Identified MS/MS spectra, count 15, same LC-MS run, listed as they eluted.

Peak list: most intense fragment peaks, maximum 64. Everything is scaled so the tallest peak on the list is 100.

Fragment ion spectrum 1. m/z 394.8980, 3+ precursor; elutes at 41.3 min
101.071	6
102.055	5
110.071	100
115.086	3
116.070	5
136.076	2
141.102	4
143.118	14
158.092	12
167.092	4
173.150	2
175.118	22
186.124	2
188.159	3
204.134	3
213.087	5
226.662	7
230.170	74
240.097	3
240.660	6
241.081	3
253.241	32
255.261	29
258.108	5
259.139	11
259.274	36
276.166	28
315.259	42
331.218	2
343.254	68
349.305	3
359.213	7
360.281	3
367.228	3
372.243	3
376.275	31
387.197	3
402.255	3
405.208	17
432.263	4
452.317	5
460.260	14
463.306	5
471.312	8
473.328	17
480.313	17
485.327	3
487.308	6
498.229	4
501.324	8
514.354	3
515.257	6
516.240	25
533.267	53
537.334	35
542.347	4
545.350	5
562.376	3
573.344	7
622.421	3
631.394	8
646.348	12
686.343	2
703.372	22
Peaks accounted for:
101.071 → immonium Q
102.055 → immonium E
110.071 → immonium H
158.092 → y(1)-NH3+
175.118 → y(1)+
230.170 → cleaved tag
240.097 → int. QE-H2O
240.660 → b(2)++
258.108 → int. QE
259.139 → y(2)-NH3+
276.166 → y(2)+
315.259 → a(1)+
343.254 → b(1)+
387.197 → y(3)-H2O+
405.208 → y(3)+
452.317 → a(2)+
480.313 → b(2)+
515.257 → y(4)-H2O+
516.240 → y(4)-NH3+
533.267 → y(4)+
537.334 → b(3)+
646.348 → y(5)+
686.343 → y(6)-NH3+
703.372 → y(6)+
Ranking:
1. [TMT6plex]-IHGIQETR (99%)
Elemental formula: C48[13C]4H88N15[15N]O15
Precursor error: +0.2 ppm
Matched intensity: 65%

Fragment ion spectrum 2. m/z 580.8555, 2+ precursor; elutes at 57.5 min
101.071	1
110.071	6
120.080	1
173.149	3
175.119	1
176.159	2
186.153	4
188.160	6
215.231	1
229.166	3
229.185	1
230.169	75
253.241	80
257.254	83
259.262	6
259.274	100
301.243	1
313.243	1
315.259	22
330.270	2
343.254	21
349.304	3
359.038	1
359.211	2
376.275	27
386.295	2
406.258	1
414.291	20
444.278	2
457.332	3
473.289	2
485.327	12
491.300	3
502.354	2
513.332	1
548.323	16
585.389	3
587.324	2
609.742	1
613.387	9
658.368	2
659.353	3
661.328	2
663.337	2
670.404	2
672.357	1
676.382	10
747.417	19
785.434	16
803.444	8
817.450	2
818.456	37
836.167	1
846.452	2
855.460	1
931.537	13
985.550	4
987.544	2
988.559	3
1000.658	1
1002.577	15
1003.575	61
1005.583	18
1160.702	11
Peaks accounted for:
101.071 → immonium Q
230.169 → cleaved tag
315.259 → a(1)+
343.254 → b(1)+
376.275 → y(1)+
386.295 → a(2)+
414.291 → b(2)+
457.332 → a(3)+
473.289 → y(2)-H2O+
485.327 → b(3)+
491.300 → y(2)+
548.323 → y(3)+
585.389 → a(4)+
613.387 → b(4)+
658.368 → y(4)-H2O+
659.353 → y(4)-NH3+
670.404 → b(5)+
676.382 → y(4)+
747.417 → y(5)+
785.434 → b(6)+
818.456 → y(6)+
1160.702 → p+
Ranking:
1. [TMT6plex]-IAAQGDK[TMT6plex] (99%)
Elemental formula: C45[13C]8H91N11[15N]2O15
Precursor error: -0.2 ppm
Matched intensity: 41%

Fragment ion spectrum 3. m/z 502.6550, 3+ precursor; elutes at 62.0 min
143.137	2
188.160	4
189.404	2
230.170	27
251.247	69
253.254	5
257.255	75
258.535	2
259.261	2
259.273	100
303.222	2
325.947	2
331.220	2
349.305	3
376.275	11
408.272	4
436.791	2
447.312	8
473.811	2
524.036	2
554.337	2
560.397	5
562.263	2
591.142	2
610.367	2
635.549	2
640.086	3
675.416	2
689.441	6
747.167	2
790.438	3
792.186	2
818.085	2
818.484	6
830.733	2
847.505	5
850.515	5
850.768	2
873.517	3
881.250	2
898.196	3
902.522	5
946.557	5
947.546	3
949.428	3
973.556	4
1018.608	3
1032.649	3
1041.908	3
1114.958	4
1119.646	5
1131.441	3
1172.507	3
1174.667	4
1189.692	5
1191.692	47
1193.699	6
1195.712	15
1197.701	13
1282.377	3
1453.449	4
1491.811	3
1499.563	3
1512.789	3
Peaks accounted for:
230.170 → cleaved tag
303.222 → a(1)+
331.220 → b(1)+
376.275 → y(1)+
447.312 → y(2)+
560.397 → y(3)+
689.441 → y(4)+
818.484 → y(5)+
946.557 → b(4)+
Ranking:
1. [TMT6plex]-TK[TMT6plex]EEIAK[TMT6plex] (90%)
Elemental formula: C59[13C]12H123N12[15N]3O19
Precursor error: -0.1 ppm
Matched intensity: 14%

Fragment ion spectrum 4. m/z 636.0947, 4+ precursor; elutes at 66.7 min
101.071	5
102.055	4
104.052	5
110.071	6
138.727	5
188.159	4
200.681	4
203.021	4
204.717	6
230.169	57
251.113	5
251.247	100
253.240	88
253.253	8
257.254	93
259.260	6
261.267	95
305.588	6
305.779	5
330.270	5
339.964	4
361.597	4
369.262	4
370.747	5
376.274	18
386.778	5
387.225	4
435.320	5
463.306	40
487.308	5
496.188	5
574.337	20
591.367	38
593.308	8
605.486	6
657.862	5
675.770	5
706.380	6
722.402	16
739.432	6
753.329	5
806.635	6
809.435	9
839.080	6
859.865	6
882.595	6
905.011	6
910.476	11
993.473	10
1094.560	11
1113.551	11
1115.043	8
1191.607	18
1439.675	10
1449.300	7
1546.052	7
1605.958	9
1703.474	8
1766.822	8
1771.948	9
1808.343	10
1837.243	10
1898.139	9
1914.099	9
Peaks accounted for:
101.071 → immonium Q
102.055 → immonium E
104.052 → immonium M
230.169 → cleaved tag
376.274 → y(1)+
463.306 → y(2)+
574.337 → y(3)-NH3+
591.367 → y(3)+
593.308 → b(3)+
722.402 → y(4)+
809.435 → y(5)+
910.476 → y(6)+
993.473 → b(6)+
1094.560 → y(8)+
1191.607 → y(9)+
Ranking:
1. [TMT6plex]-YAERDEK[TMT6plex]PPSTSMQSK[TMT6plex] (99%)
Elemental formula: C101[13C]12H184N25[15N]3O35S
Precursor error: -0.6 ppm
Matched intensity: 29%

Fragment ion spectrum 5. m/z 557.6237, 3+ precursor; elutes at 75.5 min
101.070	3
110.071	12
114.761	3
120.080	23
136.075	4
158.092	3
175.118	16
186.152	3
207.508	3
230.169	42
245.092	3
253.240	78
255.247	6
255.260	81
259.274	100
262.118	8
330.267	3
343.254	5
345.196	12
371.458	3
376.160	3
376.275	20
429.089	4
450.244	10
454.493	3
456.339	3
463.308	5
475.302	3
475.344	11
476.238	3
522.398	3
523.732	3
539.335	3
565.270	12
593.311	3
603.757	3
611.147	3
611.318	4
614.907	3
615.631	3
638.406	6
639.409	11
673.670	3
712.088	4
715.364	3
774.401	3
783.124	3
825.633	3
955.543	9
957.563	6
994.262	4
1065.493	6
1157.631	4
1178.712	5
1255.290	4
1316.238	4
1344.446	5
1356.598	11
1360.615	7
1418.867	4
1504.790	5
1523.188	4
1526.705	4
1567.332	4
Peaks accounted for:
101.070 → immonium Q
120.080 → immonium F
158.092 → y(1)-NH3+
175.118 → y(1)+
230.169 → cleaved tag
345.196 → b(1)+
450.244 → y(3)+
476.238 → b(2)+
565.270 → y(4)+
Ranking:
1. [TMT6plex]-DMTGK[TMT6plex]DDQFR (90%)
Elemental formula: C65[13C]8H117N17[15N]2O23S
Precursor error: -0.4 ppm
Matched intensity: 20%

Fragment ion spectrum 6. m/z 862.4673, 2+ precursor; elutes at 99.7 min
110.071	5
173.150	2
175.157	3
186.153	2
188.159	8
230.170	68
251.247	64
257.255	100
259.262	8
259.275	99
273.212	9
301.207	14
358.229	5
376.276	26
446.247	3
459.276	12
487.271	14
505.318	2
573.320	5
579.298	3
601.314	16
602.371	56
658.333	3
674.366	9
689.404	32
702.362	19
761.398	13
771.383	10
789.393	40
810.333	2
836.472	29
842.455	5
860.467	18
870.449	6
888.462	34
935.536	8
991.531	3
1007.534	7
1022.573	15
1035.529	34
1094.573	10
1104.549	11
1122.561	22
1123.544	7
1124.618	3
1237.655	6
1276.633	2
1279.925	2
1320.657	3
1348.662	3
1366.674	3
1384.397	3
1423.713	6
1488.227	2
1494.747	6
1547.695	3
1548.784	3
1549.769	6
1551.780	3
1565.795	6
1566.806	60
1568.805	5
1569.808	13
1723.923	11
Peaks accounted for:
230.170 → cleaved tag
273.212 → a(1)+
301.207 → b(1)+
358.229 → b(2)+
376.276 → y(1)+
459.276 → a(3)+
487.271 → b(3)+
505.318 → y(2)+
573.320 → a(4)+
601.314 → b(4)+
602.371 → y(3)+
674.366 → a(5)+
689.404 → y(4)+
702.362 → b(5)+
761.398 → a(6)+
771.383 → b(6)-H2O+
789.393 → b(6)+
836.472 → y(5)+
860.467 → a(7)+
870.449 → b(7)-H2O+
888.462 → b(7)+
935.536 → y(6)+
1007.534 → a(8)+
1022.573 → y(7)+
1035.529 → b(8)+
1094.573 → a(9)+
1104.549 → b(9)-H2O+
1122.561 → b(9)+
1237.655 → y(9)+
1320.657 → a(11)+
1348.662 → b(11)+
1723.923 → p+
Ranking:
1. [TMT6plex]-AGENTSVFSPEK[TMT6plex] (99%)
Elemental formula: C70[13C]8H124N16[15N]2O25
Precursor error: +0.4 ppm
Matched intensity: 56%

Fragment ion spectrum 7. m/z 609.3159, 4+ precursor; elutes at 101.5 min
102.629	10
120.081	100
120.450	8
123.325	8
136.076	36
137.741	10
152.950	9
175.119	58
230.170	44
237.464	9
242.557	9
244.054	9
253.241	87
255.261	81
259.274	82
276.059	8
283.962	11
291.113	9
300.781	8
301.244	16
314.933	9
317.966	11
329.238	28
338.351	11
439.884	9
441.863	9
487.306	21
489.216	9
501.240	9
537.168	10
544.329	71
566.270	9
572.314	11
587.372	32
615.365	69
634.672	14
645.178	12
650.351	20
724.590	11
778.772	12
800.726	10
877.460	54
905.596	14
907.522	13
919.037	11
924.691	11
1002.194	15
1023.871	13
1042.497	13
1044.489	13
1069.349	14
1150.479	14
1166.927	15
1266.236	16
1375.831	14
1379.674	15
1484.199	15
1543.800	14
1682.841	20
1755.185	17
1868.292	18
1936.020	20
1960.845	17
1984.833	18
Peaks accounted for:
120.081 → immonium F
136.076 → immonium Y
175.119 → y(1)+
230.170 → cleaved tag
301.244 → a(1)+
329.238 → b(1)+
487.306 → b(3)+
544.329 → b(4)+
587.372 → a(5)+
615.365 → b(5)+
877.460 → b(7)+
907.522 → y(5)+
Ranking:
1. [TMT6plex]-VTGGAFDYTDDRYK[TMT6plex]PDR (90%)
Elemental formula: C102[13C]8H166N26[15N]2O34
Precursor error: +0.6 ppm
Matched intensity: 39%

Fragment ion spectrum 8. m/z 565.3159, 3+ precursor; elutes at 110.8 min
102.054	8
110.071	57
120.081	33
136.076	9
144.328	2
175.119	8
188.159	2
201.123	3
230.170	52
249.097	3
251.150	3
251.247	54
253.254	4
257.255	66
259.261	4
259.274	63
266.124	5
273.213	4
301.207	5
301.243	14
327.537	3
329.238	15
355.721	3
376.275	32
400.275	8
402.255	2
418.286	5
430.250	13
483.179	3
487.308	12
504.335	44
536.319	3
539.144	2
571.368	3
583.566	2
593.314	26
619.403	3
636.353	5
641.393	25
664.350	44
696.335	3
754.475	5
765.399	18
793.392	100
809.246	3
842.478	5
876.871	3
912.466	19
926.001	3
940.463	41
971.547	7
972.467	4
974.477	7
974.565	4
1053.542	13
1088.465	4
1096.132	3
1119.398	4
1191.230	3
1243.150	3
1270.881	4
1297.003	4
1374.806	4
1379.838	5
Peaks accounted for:
102.054 → immonium E
110.071 → immonium H
120.081 → immonium F
136.076 → immonium Y
230.170 → cleaved tag
251.150 → int. LH
266.124 → int. HQ
273.213 → a(1)+
301.207 → b(1)+
376.275 → y(1)+
402.255 → a(2)+
430.250 → b(2)+
487.308 → y(2)-NH3+
504.335 → y(2)+
593.314 → b(3)+
636.353 → a(4)+
641.393 → y(3)+
664.350 → b(4)+
754.475 → y(4)+
765.399 → a(5)+
793.392 → b(5)+
912.466 → a(6)+
940.463 → b(6)+
1053.542 → b(7)+
Ranking:
1. [TMT6plex]-AEYAEFLHQK[TMT6plex] (99%)
Elemental formula: C73[13C]8H122N16[15N]2O21
Precursor error: +1.0 ppm
Matched intensity: 62%

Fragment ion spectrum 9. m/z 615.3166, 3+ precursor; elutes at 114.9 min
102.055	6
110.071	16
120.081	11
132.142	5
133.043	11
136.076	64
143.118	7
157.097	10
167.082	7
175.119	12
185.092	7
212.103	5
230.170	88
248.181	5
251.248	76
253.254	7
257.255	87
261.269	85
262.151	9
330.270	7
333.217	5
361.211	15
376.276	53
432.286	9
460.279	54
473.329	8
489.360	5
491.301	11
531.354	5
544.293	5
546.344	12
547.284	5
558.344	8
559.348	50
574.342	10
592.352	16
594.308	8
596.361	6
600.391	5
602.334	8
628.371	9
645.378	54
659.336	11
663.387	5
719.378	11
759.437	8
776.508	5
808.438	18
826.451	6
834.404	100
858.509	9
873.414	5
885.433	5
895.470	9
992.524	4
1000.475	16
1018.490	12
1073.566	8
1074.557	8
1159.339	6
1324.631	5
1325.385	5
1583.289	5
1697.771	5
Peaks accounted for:
133.043 → immonium C(cam)
136.076 → immonium Y
157.097 → int. PS-CO
167.082 → int. PS-H2O
185.092 → int. PS
230.170 → cleaved tag
333.217 → a(1)+
361.211 → b(1)+
376.276 → y(1)+
432.286 → a(2)+
460.279 → b(2)+
491.301 → y(2)+
531.354 → a(3)+
559.348 → b(3)+
574.342 → y(3)-H2O+
592.352 → y(3)+
645.378 → y(4)-H2O+
663.387 → y(4)+
719.378 → b(4)+
808.438 → y(5)-H2O+
826.451 → y(5)+
834.404 → b(5)+
895.470 → y(6)-H2O+
992.524 → y(7)-H2O+
1000.475 → b(7)-H2O+
1018.490 → b(7)+
Ranking:
1. [TMT6plex]-MVVC[Carbamidomethyl]DPSYATDK[TMT6plex] (99%)
Elemental formula: C74[13C]8H132N16[15N]2O25S2
Precursor error: +1.0 ppm
Matched intensity: 56%

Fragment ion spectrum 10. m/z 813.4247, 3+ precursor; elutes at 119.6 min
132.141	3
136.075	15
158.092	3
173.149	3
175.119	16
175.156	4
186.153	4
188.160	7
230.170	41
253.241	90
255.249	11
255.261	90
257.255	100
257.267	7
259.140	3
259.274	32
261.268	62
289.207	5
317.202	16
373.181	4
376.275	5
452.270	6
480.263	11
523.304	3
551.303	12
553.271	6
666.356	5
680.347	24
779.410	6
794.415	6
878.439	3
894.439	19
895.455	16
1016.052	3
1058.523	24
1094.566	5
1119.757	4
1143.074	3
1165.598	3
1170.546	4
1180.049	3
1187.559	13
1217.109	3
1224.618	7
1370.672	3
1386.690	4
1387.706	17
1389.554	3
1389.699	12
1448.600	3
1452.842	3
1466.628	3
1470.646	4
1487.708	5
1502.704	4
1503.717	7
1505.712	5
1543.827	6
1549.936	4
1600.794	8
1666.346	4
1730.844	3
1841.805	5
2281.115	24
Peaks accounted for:
136.075 → immonium Y
158.092 → y(1)-NH3+
175.119 → y(1)+
230.170 → cleaved tag
259.140 → y(2)-NH3+
289.207 → a(1)+
317.202 → b(1)+
373.181 → y(3)-NH3+
452.270 → a(2)+
480.263 → b(2)+
523.304 → a(3)+
551.303 → b(3)+
553.271 → y(4)+
666.356 → y(5)+
680.347 → b(4)+
779.410 → b(5)+
794.415 → y(6)+
878.439 → y(7)-NH3+
894.439 → b(6)+
895.455 → y(7)+
1058.523 → y(8)+
1170.546 → y(9)-NH3+
1187.559 → y(9)+
Ranking:
1. [TMT6plex]-SYAEVDK[TMT6plex]EYTQIYNTR (99%)
Elemental formula: C103[13C]8H170N24[15N]2O35
Precursor error: -0.3 ppm
Matched intensity: 31%

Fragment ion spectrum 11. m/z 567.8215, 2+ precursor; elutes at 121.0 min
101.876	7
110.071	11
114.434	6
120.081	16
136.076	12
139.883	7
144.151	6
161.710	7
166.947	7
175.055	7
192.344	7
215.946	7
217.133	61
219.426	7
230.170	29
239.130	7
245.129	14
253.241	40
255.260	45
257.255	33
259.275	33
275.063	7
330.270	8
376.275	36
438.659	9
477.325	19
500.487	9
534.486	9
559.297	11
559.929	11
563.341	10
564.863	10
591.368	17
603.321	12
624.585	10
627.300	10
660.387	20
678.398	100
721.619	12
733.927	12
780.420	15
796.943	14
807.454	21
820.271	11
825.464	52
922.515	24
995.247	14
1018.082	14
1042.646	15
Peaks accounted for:
120.081 → immonium F
230.170 → cleaved tag
376.275 → y(1)+
477.325 → y(2)+
559.297 → p-NH3++
591.368 → y(3)+
660.387 → y(4)-H2O+
678.398 → y(4)+
807.454 → y(5)-H2O+
825.464 → y(5)+
922.515 → y(6)+
Ranking:
1. [Acetyl]-AVPFSNTK[TMT6plex] (99%)
Elemental formula: C49[13C]4H84N11[15N]O15
Precursor error: +0.1 ppm
Matched intensity: 39%

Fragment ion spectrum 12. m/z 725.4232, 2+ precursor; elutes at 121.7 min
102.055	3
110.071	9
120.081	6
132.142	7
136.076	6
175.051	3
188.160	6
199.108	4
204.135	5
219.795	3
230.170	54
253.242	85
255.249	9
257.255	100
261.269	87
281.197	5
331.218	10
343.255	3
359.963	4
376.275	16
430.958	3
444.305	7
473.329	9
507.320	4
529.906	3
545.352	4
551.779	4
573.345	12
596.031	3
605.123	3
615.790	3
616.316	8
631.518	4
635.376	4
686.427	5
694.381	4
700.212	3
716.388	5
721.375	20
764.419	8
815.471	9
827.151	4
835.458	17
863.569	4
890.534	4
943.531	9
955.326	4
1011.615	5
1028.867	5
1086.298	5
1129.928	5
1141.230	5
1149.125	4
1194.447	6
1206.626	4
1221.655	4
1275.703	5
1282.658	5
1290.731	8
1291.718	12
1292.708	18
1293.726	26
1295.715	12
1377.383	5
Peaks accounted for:
102.055 → immonium E
230.170 → cleaved tag
331.218 → b(1)+
376.275 → y(1)+
444.305 → b(2)+
507.320 → y(2)+
545.352 → a(3)+
573.345 → b(3)+
635.376 → y(3)+
686.427 → b(4)+
764.419 → y(4)+
815.471 → b(5)+
943.531 → b(6)+
Ranking:
1. [TMT6plex]-TLELEQMK[TMT6plex] (90%)
Elemental formula: C58[13C]8H114N12[15N]2O19S
Precursor error: +0.3 ppm
Matched intensity: 20%

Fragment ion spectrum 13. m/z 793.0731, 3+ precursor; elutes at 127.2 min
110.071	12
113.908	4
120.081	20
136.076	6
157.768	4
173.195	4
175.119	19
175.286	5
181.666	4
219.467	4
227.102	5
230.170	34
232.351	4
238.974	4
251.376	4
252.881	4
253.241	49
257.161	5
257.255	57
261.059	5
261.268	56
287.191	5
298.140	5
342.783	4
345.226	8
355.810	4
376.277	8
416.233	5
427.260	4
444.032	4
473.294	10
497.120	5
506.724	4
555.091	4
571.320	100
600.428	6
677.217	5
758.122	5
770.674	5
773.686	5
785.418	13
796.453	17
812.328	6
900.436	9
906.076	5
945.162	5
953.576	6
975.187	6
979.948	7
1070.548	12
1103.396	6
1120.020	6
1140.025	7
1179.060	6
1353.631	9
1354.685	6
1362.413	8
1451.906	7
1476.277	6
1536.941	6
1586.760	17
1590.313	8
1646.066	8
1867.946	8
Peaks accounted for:
120.081 → immonium F
175.119 → y(1)+
230.170 → cleaved tag
257.161 → y(2)-NH3+
287.191 → b(1)+
298.140 → int. PEA
345.226 → y(3)+
473.294 → b(3)+
571.320 → y(5)+
785.418 → y(7)+
796.453 → b(6)-NH3+
900.436 → y(8)+
1070.548 → y(10)+
Ranking:
1. [TMT6plex]-GVSPSRFEM[Oxidation]AAVDVDPEAVR (90%)
Elemental formula: C99[13C]4H166N27[15N]O34S
Precursor error: +1.2 ppm
Matched intensity: 37%

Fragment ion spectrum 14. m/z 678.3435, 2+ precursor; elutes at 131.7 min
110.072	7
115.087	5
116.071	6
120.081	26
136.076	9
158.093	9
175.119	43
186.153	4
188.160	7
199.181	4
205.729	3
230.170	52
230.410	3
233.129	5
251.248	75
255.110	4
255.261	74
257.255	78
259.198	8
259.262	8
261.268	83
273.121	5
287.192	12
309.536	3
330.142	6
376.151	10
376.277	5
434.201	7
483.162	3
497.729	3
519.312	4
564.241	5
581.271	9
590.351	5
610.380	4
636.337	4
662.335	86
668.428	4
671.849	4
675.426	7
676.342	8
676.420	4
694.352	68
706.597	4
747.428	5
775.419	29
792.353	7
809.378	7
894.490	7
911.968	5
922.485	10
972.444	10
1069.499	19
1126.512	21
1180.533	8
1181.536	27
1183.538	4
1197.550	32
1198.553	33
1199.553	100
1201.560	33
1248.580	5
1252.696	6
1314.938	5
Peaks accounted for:
120.081 → immonium F
136.076 → immonium Y
158.093 → y(1)-NH3+
175.119 → y(1)+
230.170 → cleaved tag
259.198 → a(1)+
273.121 → y(2)-NH3+
287.192 → b(1)+
330.142 → y(3)-NH3+
376.151 → int. PYD
434.201 → y(4)+
519.312 → a(3)+
564.241 → y(5)-NH3+
581.271 → y(5)+
662.335 → b(4)+
676.342 → y(6)-H2O+
694.352 → y(6)+
747.428 → a(5)+
775.419 → b(5)+
792.353 → y(7)-NH3+
809.378 → y(7)+
894.490 → a(6)+
922.485 → b(6)+
972.444 → y(8)+
1069.499 → y(9)+
Ranking:
1. [TMT6plex]-GPYDLFSGDR (99%)
Elemental formula: C58[13C]4H91N14[15N]O19
Precursor error: +0.3 ppm
Matched intensity: 40%

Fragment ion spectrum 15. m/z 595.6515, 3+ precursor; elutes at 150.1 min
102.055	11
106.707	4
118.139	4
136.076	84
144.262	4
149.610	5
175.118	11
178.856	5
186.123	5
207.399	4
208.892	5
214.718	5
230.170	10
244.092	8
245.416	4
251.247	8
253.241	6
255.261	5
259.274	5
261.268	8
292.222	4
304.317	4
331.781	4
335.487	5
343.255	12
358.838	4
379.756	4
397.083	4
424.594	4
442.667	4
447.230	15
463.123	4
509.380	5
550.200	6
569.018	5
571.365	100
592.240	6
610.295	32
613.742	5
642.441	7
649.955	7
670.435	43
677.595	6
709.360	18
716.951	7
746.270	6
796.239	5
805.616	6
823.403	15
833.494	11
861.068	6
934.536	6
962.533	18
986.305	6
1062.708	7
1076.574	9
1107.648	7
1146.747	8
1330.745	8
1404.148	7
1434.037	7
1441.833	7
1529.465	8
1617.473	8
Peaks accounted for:
102.055 → immonium E
136.076 → immonium Y
175.118 → y(1)+
230.170 → cleaved tag
244.092 → int. EN
343.255 → b(1)+
447.230 → y(4)+
571.365 → b(3)+
610.295 → y(5)+
642.441 → a(4)+
670.435 → b(4)+
709.360 → y(6)+
823.403 → y(7)+
833.494 → b(5)+
934.536 → a(6)+
962.533 → b(6)+
1076.574 → b(7)+
Ranking:
1. [TMT6plex]-IIDVYENVYSGQR (99%)
Elemental formula: C77[13C]4H126N19[15N]O25
Precursor error: +1.1 ppm
Matched intensity: 61%

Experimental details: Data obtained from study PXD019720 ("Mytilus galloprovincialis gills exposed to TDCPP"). The sample comes from Mytilus galloprovincialis. Gill proteins extracted in urea/thiourea/CHAPS, pooled (4 gills), acetone-precipitated, reduced, alkylated, trypsin-digested, TMT6plex-labelled, high-pH reversed-phase fractionated (8 fractions); nanoLC-MS/MS on an LTQ Orbitrap Elite. Conditions of this sample: run type: fraction series; material: gills; mixed conditions: control, solvent control (acetone) and TDCPP 10 µg/L at 7 and 28 days; extract: high pH reversed-phase peptide fraction; fraction: fraction 4. The peptides result from digestion with trypsin. The mass spectrometer was LTQ Orbitrap Elite.